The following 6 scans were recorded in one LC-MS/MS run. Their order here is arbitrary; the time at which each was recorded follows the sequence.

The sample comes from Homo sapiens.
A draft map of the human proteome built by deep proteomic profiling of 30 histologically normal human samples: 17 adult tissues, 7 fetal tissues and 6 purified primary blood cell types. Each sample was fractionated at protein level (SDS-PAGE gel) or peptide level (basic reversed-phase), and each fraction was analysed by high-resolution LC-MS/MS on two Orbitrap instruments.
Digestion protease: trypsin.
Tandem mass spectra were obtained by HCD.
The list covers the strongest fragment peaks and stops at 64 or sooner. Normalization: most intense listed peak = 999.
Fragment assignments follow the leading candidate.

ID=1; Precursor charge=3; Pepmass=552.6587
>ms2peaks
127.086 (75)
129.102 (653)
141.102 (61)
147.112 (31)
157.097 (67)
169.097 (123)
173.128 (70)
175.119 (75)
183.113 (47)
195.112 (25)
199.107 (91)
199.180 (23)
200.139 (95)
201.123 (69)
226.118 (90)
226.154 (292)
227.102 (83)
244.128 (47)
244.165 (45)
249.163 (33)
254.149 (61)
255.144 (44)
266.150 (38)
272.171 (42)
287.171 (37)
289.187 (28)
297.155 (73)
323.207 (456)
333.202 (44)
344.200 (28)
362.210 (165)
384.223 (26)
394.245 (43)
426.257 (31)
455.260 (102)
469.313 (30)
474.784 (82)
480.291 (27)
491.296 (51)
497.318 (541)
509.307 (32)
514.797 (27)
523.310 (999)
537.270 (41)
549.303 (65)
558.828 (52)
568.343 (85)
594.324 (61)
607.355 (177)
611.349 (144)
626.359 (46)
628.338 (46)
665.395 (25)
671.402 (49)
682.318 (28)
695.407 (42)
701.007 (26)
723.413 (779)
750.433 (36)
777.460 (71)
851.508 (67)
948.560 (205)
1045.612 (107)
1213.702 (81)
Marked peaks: 175.119: y1 +R | 272.171: y2 +P | 497.318: y4 +PK | 249.163: y4 2+ | 626.359: y5 +E | 723.413: y6 +P | 362.210: y6 2+ | 851.508: y7 +K | 426.257: y7 2+ | 948.560: y8 +P | 474.784: y8 2+ | 1045.612: y9 +P | 523.310: y9 2+ | 558.828: y10 2+ +A | 1213.702: y11 +P | 607.355: y11 2+ | 671.402: y12 2+ +K | 750.433: y14 2+ +SA | 157.097: b1 +[+43.0058]-L | 244.128: b2 +S | 611.349: b6 | 255.144: y2-NH3 | 480.291: y4-NH3 | 514.797: y9-NH3 2+ | 226.118: b2-H2O | 297.155: b3-H2O | 594.324: b6-NH3 | 129.102: a1 | 287.171: a3 | 141.102: int. PA-CO | 169.097: int. PA | 195.112: int. PP | 199.107: int. PE-CO | 200.139: int. AK | 226.154: int. KP | 227.102: int. PE | 266.150: int. PAP | 323.207: int. PPK | 384.223: int. SAKP | 394.245: int. KPAP | 491.296: int. PAPPK | 549.303: int. PPKPE
Peptide matches:
#1 [+43.0058]-LSAKPAPPKPEPKPR: 0.99
RT: 19.4 min

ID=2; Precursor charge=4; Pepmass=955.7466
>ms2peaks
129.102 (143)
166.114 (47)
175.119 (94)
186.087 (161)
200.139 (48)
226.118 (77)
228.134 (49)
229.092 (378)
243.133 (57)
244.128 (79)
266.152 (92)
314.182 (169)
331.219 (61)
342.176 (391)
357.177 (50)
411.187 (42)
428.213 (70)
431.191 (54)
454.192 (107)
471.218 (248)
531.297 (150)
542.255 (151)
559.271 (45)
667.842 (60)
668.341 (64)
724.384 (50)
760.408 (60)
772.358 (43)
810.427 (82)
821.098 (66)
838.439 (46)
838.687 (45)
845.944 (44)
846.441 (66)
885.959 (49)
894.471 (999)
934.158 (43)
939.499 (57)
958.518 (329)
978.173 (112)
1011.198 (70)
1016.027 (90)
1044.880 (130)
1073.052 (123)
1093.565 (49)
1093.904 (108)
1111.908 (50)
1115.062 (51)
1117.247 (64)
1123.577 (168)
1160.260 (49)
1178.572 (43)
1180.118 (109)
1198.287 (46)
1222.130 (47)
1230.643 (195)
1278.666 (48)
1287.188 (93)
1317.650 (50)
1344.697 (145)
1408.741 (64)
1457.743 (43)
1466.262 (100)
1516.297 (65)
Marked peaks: 175.119: y1 +R | 331.219: y2 +R | 166.114: y2 2+ | 531.297: y4 +AE | 266.152: y4 2+ | 667.842: y12 2+ | 724.384: y13 2+ +I | 810.427: y15 2+ +TA | 845.944: y16 2+ +A | 894.471: y17 2+ +P | 958.518: y18 2+ +K | 1016.027: y19 2+ +D | 1073.052: y20 2+ +N | 1123.577: y21 2+ +T | 1180.118: y22 2+ +L | 1230.643: y23 2+ +T | 1287.188: y24 2+ +I | 1344.697: y25 2+ +D | 1408.741: y26 2+ +K | 939.499: y26 3+ | 1466.262: y27 2+ +D | 1093.565: y30 3+ +FTV | 1117.247: y31 3+ +A | 1160.260: y32 3+ +E | 229.092: b2 +[+43.0058]-AN | 342.176: b3 +L | 471.218: b4 +E | 542.255: b5 +A | 1317.650: y12-NH3 | 885.959: y17-NH3 2+ | 1115.062: y21-NH3 2+ | 1222.130: y23-NH3 2+ | 1278.666: y24-NH3 2+ | 1457.743: y27-NH3 2+ | 454.192: b4-NH3 | 772.358: b7-H2O | 314.182: a3 | 200.139: int. NL-CO | 228.134: int. NL | 243.133: int. LE | 244.128: int. DK | 357.177: int. NLE | 428.213: int. NLEA | 668.341: y12 2+ isotope | 846.441: y16 2+ isotope | 1093.904: y30 3+ isotope
Peptide matches:
#1 [+43.0058]-ANLEAFTVDKDITLTNDKPATAIGVIGNFTDAERR: 0.99
RT: 61.6 min

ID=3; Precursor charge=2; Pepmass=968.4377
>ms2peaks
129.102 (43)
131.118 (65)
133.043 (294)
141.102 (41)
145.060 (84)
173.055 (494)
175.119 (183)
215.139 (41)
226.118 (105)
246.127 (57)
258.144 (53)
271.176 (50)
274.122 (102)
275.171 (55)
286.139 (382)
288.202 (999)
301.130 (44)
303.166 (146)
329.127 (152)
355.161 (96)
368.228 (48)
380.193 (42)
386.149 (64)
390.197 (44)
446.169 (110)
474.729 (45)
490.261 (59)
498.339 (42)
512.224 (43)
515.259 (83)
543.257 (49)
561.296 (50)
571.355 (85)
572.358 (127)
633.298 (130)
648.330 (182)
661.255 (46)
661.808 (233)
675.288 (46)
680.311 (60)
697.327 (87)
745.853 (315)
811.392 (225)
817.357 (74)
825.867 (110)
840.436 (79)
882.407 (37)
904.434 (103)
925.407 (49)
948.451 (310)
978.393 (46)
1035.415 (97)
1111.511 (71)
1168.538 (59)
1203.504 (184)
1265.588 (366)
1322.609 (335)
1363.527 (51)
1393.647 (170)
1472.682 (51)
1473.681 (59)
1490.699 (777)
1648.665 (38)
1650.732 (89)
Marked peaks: 175.119: y1 +R | 288.202: y2 +L | 490.261: y4 +SD | 561.296: y5 +A | 648.330: y6 +S | 811.392: y7 +Y | 948.451: y8 +H | 474.729: y8 2+ | 1111.511: y9 +Y | 1168.538: y10 +G | 1265.588: y11 +P | 633.298: y11 2+ | 1322.609: y12 +G | 661.808: y12 2+ | 1393.647: y13 +A | 697.327: y13 2+ | 1490.699: y14 +P | 745.853: y14 2+ | 1650.732: y15 +C[+57.0215] | 825.867: y15 2+ | 882.407: y16 2+ +I | 173.055: b1 +[+43.0058]-E | 286.139: b2 +I | 446.169: b3 +C[+57.0215] | 1648.665: b15 | 271.176: y2-NH3 | 1472.682: y14-H2O | 1473.681: y14-NH3 | 817.357: y15-NH3 2+ | 145.060: a1 | 258.144: a2 | 226.118: int. PAG | 246.127: int. IC[+57.0215]-CO | 274.122: int. IC[+57.0215] | 301.130: int. YH | 329.127: int. C[+57.0215]PA | 380.193: int. PAGPG | 386.149: int. C[+57.0215]PAG | 543.257: int. PAGPGY | 133.043: immonium C(cam)
Peptide matches:
#1 [+43.0058]-EIC[+57.0215]PAGPGYHYSASDLR: 0.99
RT: 39.3 min

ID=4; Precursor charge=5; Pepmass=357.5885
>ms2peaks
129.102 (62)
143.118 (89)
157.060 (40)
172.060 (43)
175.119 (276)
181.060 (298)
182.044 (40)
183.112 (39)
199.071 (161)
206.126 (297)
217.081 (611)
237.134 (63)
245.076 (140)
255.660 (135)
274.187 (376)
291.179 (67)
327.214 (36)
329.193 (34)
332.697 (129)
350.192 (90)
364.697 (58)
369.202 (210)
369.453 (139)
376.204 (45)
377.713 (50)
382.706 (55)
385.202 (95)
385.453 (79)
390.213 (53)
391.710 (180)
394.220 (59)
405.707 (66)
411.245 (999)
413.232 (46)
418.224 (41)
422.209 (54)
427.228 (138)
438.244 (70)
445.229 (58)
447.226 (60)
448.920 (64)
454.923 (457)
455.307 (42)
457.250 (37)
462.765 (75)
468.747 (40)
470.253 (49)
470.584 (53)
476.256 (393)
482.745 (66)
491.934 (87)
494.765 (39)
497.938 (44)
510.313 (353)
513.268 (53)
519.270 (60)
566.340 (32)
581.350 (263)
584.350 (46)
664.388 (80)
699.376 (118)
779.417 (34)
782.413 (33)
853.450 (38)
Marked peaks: 175.119: y1 +R | 274.187: y2 +V | 411.245: y3 +H | 206.126: y3 2+ | 510.313: y4 +V | 255.660: y4 2+ | 581.350: y5 +A | 291.179: y5 2+ | 364.697: y6 2+ +M[+15.9949] | 422.209: y7 2+ +D | 457.250: y11 3+ | 476.256: y12 3+ +G | 519.270: y13 3+ +E | 394.220: y3-NH3 | 664.388: y6-CH4SO | 332.697: y6-CH4SO 2+ | 779.417: y7-CH4SO | 390.213: y7-CH4SO 2+ | 217.081: int. DE-CO | 237.134: int. VH | 245.076: int. DE | 327.214: int. GLR | 455.307: int. GLRK
Peptide matches:
#1 LDEGLRKEDM[+15.9949]AVHVR: 0.99
RT: 21.4 min

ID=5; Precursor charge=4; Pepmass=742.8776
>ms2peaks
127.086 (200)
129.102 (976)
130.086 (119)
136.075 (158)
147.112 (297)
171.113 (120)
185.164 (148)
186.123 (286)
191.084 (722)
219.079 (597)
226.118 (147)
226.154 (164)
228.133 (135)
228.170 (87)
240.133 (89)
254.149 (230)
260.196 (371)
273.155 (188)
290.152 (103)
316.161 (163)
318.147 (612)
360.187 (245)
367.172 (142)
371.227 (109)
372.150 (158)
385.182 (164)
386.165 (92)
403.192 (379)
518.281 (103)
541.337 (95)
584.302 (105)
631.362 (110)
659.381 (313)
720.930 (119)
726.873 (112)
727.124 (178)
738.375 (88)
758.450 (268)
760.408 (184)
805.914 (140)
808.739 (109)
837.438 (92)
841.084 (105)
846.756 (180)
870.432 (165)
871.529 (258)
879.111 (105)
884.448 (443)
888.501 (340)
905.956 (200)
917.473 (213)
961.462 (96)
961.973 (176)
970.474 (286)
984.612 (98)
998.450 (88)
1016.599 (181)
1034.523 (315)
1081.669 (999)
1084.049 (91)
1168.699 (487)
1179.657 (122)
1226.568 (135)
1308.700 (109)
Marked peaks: 147.112: y1 +K | 260.196: y2 +L | 518.281: y4 +EE | 631.362: y5 +I | 760.408: y6 +E | 888.501: y7 +K | 1016.599: y8 +K | 1179.657: y9 +Y | 1308.700: y10 +E | 805.914: y14 2+ | 870.432: y15 2+ +E | 905.956: y16 2+ +A | 970.474: y17 2+ +E | 1034.523: y18 2+ +K | 1084.049: y19 2+ +V | 808.739: y21 3+ +EQ | 846.756: y22 3+ +N | 884.448: y23 3+ +L | 917.473: y24 3+ +V | 219.079: b2 +M[+15.9949]A | 318.147: b3 +V | 129.102: y1-H2O | 130.086: y1-NH3 | 371.227: y3-H2O | 961.462: y17-H2O 2+ | 254.149: b3-CH4SO | 837.438: b8-CH4SO | 191.084: a2 | 290.152: a3 | 726.873: parent-CH4SO 4+ | 738.375: parent-H2O 4+ | 171.113: int. AV | 228.133: int. LN | 228.170: int. VK | 372.150: int. NEQ | 136.075: immonium Y | 727.124: parent-CH4SO 4+ isotope | 961.973: y17-H2O 2+ isotope
Peptide matches:
#1 M[+15.9949]AVLNEQVKEAEGSSAEYKKEIEELK: 0.99
RT: 42.7 min

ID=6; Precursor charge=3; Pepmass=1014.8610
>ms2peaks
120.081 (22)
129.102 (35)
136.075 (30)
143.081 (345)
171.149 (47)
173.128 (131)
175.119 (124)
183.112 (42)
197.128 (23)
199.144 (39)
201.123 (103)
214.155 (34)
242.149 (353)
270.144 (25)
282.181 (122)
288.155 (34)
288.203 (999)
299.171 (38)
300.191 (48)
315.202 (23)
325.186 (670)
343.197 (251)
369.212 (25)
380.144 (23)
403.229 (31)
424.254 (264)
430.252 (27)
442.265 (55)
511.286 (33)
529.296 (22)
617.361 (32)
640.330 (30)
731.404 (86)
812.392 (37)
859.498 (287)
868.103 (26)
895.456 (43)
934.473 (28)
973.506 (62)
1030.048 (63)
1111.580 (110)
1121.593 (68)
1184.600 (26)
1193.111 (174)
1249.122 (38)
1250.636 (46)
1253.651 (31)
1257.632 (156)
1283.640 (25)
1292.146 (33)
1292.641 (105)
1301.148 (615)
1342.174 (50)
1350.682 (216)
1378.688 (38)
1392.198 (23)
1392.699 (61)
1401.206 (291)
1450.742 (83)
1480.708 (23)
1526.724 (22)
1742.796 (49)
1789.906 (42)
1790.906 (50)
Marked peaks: 175.119: y1 +R | 288.203: y2 +L | 403.229: y3 +D | 617.361: y5 +TL | 731.404: y6 +N | 859.498: y7 +K | 430.252: y7 2+ | 1121.593: y9 +FD | 1250.636: y10 +E | 1378.688: y11 +Q | 1789.906: y15 | 895.456: y15 2+ | 973.506: y16 2+ +R | 1030.048: y17 2+ +L | 1111.580: y18 2+ +Y | 1193.111: y19 2+ +Y | 1257.632: y20 2+ +E | 1301.148: y21 2+ +S | 1401.206: y23 2+ +TV | 934.473: y23 3+ | 1450.742: y24 2+ +V | 143.081: b1 +[+43.0058]-V | 242.149: b2 +V | 343.197: b3 +T | 442.265: b4 +V | 529.296: b5 +S | 1253.651: b10 | 1184.600: y19-NH3 2+ | 1249.122: y20-NH3 2+ | 1292.146: y21-H2O 2+ | 1292.641: y21-NH3 2+ | 1342.174: y22-NH3 2+ | 1392.198: y23-H2O 2+ | 1392.699: y23-NH3 2+ | 325.186: b3-H2O | 424.254: b4-H2O | 511.286: b5-H2O | 640.330: b6-H2O | 214.155: a2 | 315.202: a3 | 173.128: int. VT-CO | 183.112: int. VT-H2O | 197.128: int. PV | 201.123: int. VT | 270.144: int. TVS-H2O | 282.181: int. VTV-H2O | 288.155: int. TVS | 300.191: int. VTV | 380.144: int. SEY | 120.081: immonium F | 136.075: immonium Y | 1790.906: y15 isotope
Peptide matches:
#1 [+43.0058]-VVTVSEYYLRPVSQQEFDKNTLDLR: 0.99
RT: 62.2 min